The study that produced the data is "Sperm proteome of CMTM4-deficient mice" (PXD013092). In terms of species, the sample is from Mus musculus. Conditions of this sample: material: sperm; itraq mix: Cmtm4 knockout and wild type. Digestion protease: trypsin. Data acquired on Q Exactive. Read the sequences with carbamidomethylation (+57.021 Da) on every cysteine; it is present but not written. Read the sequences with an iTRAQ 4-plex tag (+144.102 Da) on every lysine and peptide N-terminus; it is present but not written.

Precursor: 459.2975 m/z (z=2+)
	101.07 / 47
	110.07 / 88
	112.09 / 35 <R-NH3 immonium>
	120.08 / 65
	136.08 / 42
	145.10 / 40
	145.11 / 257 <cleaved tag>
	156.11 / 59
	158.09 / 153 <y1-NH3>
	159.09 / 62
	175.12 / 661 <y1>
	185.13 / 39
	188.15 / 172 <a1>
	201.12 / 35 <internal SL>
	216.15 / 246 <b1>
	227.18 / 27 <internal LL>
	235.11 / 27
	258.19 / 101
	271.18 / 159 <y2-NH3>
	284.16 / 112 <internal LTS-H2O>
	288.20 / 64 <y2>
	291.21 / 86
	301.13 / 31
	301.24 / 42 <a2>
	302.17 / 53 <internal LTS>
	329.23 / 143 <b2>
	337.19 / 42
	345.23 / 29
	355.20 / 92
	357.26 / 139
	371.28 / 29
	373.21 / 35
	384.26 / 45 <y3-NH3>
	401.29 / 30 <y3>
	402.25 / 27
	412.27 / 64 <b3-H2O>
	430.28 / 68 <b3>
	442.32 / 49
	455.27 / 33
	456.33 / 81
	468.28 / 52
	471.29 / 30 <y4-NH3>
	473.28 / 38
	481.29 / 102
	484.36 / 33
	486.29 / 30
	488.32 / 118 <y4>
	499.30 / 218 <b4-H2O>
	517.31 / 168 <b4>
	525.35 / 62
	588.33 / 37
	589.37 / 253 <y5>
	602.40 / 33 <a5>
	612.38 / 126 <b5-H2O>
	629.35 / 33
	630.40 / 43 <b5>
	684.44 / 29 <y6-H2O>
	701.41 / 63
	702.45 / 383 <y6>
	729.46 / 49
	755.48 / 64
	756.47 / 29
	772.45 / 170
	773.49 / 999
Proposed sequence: ALTSLLR
Confidence: uncertain, 50%
Also possible: ALTSLIR, uncertain, 50%